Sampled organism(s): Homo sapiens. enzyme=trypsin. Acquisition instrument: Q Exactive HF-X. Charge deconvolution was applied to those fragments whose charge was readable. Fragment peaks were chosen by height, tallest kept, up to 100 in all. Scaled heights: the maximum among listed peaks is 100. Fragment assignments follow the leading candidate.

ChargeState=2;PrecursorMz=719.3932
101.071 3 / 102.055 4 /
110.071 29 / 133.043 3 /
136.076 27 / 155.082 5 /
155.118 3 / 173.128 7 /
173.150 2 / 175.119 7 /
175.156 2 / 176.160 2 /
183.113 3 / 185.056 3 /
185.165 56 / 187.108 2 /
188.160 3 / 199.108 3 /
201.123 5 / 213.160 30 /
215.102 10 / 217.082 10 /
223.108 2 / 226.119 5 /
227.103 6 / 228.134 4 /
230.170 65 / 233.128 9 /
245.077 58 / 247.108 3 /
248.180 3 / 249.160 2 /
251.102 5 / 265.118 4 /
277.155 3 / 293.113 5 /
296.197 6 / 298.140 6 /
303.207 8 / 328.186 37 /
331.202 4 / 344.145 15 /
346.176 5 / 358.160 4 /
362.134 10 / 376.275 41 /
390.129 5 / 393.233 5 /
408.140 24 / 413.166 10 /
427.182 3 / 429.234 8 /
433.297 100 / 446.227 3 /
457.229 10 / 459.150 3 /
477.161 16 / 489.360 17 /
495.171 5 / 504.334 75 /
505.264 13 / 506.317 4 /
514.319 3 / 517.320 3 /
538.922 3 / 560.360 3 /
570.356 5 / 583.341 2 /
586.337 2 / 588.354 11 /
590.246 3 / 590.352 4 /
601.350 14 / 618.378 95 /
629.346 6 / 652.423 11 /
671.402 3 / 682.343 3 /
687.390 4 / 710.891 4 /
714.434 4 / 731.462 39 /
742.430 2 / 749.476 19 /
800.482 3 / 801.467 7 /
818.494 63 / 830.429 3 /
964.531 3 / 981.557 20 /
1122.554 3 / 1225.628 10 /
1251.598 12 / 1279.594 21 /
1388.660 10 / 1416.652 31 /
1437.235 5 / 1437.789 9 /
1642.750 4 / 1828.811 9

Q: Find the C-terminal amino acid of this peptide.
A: K (lysine).

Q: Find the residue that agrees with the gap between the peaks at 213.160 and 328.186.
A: The two peaks differ by 115.026; this matches aspartate (D), residue mass 115.027.

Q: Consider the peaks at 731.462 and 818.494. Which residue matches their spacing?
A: A gap of 87.032 fits serine (S), residue mass 87.032.

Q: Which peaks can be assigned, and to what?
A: y1+ 376.275, y2+ 433.297, y3+ 504.334, y4+ 618.378, y5+ 731.462, y6+ 818.494, y7+ 981.557, y9+ 1225.628, b2+ 213.160, b3+ 328.186, b4+ 457.229, y4-NH3+ 601.350, y5-NH3+ 714.434, y6-H2O+ 800.482, y6-NH3+ 801.467, y7-NH3+ 964.531, a2+ 185.165, a4+ 429.234, internal-SL-CO 173.128, internal-SL-H2O 183.113, internal-VD-CO 187.108, internal-SL 201.123, internal-VD 215.102, internal-DE-CO 217.082, internal-YS-CO 223.108, internal-LN 228.134, internal-DE 245.077, internal-YS 251.102, internal-EY-CO 265.118, internal-EY 293.113, internal-VDE 344.145, internal-DEY-H2O 390.129, internal-DEY 408.140, internal-DEYS 495.171, immonium E 102.055, immonium Y 136.076, cleaved tag 230.170

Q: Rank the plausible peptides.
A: LVDEYSLNAGK[TMT6plex]
How sure: 0.99

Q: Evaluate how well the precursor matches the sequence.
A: Theoretical m/z 719.3930; mass error +0.3 ppm.

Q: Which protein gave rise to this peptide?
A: Hexokinase-1 (HK1, P19367), residues 728 to 738.